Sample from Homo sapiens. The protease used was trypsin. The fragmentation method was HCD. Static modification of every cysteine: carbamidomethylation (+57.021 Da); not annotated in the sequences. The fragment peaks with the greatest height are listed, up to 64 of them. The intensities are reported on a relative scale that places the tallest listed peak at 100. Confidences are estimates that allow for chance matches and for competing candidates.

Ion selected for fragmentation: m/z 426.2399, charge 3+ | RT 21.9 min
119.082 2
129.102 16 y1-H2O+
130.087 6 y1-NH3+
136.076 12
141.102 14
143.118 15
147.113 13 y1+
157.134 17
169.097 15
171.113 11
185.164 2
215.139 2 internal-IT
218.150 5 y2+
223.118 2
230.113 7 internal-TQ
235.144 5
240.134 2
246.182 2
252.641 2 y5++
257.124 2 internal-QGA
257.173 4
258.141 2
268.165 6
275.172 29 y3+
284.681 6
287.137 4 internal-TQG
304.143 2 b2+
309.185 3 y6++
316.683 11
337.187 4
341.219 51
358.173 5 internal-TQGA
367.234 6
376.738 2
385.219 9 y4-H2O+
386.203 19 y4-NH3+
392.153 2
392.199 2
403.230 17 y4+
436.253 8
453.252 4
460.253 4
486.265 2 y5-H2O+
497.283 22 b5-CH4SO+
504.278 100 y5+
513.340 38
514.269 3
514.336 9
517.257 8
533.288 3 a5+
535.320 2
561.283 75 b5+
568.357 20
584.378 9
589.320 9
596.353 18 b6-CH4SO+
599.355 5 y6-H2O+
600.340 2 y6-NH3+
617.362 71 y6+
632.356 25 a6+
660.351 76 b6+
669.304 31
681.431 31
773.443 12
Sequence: M(ox)RVTGVITQGAK
Probability correct: 99%
Runners-up: none
Mods: oxidation on M1; Monoisotopic mass: 1275.6969 Da; Matched intensity: 58%; Source protein: EGF-like repeat and discoidin I-like domain-containing protein 3 (EDIL3, O43854); Species: Homo sapiens; Observed mass: 1275.698 Da; Order not shown by the fragments: M1-R2, V3-G5